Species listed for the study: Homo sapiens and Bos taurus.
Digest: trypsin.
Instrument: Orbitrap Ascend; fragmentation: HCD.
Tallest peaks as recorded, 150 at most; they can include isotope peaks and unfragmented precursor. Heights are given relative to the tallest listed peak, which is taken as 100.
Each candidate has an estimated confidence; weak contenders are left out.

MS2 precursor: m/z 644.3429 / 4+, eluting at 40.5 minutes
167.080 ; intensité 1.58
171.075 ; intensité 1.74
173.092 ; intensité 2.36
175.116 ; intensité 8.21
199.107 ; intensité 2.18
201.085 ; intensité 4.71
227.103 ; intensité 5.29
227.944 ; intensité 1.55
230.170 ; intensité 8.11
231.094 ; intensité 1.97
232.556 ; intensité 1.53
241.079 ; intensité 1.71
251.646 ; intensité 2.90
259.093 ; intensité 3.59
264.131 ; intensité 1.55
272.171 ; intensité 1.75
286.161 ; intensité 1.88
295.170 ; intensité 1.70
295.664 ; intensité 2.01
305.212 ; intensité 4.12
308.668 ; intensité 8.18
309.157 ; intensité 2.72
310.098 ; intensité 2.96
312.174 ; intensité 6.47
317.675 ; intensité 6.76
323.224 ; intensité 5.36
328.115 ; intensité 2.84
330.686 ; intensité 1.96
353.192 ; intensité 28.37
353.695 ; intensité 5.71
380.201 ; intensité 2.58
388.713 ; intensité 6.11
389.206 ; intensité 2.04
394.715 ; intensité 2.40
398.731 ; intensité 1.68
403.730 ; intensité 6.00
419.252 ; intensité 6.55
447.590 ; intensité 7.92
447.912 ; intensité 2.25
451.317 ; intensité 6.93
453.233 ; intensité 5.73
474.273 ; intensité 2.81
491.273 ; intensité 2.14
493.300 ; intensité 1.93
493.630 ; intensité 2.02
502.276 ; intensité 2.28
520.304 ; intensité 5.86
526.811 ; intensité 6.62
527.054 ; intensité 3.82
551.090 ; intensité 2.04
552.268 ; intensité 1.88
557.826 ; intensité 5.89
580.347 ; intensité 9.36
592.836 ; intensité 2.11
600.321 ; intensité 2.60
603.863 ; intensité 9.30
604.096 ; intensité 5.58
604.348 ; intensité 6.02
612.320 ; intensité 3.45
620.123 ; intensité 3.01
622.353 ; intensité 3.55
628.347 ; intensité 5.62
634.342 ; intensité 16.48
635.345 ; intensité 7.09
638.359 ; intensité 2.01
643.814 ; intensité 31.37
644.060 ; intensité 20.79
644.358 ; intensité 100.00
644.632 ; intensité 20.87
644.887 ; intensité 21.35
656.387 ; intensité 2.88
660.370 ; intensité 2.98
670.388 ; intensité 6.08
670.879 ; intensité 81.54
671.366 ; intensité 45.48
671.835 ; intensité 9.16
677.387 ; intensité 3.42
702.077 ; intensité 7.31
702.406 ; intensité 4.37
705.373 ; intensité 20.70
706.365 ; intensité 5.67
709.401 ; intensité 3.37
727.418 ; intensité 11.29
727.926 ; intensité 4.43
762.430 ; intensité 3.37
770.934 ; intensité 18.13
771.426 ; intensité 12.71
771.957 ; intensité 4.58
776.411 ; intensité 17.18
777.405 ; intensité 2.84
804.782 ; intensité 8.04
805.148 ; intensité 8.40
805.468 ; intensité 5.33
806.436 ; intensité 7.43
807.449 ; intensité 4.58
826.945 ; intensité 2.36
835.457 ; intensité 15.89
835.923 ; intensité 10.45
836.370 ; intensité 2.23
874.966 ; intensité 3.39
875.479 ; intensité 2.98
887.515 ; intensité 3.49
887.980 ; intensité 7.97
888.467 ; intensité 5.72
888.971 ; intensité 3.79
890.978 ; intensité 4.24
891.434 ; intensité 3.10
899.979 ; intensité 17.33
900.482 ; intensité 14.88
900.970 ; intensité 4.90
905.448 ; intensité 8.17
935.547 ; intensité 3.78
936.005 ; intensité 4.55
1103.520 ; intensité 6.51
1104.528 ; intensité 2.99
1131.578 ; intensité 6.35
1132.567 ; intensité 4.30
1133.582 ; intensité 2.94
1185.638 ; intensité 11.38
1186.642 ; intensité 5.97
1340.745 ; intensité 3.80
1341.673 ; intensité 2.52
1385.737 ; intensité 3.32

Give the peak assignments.
- y_1, 175.116
- y_2, 312.174
- y_6^2, 557.826
- y_7^2, 622.353
- y_8, 1340.745
- y_8^2, 670.879
- y_8^3, 447.590
- y_9^2, 727.418
- y_10^2, 770.934
- y_11^2, 835.457
- y_12^2, 899.979
- y_12^3, 600.321
- b_1, 419.252
- b_2, 520.304
- b_3, 634.342
- b_4, 705.373
- b_5, 776.411
- b_6, 905.448
- y_10-17^2, 762.430
- y_11-17^2, 826.945
- y_12-18^2, 890.978
- b_8-18, 1103.520
- a_4, 677.387
- intact tag, 305.212
- b_3 13C, 635.345
- y_9^2 13C, 727.926
- y_12^2 13C, 900.482
- b_8-18 13C, 1104.528

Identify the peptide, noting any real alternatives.
[TMTpro]-NTNAAEESLPEIQK[TMTpro]EHR (confident)

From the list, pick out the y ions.
y1, y2, y6, y7, y8, y9, y10, y11 and y12.